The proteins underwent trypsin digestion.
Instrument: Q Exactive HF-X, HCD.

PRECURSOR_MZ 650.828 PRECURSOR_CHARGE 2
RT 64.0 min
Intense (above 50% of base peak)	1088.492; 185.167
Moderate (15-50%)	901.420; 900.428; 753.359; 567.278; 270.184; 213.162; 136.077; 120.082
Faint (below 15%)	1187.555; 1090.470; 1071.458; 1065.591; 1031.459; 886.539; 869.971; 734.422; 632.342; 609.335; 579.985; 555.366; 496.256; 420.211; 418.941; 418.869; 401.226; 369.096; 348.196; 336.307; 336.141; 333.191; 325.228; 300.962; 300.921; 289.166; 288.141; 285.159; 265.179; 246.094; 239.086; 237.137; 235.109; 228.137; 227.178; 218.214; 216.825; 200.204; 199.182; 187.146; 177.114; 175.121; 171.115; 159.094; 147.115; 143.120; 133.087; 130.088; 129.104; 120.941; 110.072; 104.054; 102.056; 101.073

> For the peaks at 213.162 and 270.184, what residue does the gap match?
The peaks are 57.022 apart, matching glycine (G) with residue mass 57.021.

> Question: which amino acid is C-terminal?
Arginine, symbol R.

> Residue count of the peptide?
The peptide is 10 residues long.

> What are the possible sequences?
IVGMFWFMNR
Conf.: almost certain, 99%
Other contenders: none in contention

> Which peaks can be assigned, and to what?
1088.49: y8 | 185.17: a2 | 900.43: y6 | 213.16: b2 | 270.18: b3 | 753.36: y5 | 120.08: immonium F | 567.28: y4 | 175.12: y1 | 1187.56: y9 | 104.05: immonium M | 420.21: y3 | 289.17: y2 | 288.14: int. VGM | 159.09: immonium W | 401.23: b4 | 1071.46: y8-NH3 | 246.09: int. MN | 336.14: int. GMF

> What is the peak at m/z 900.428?
m/z 900.428 is labelled y6, which refers to the last 6 residues (FWFMNR), charge 1+.

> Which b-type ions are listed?
b2, b3 and b4.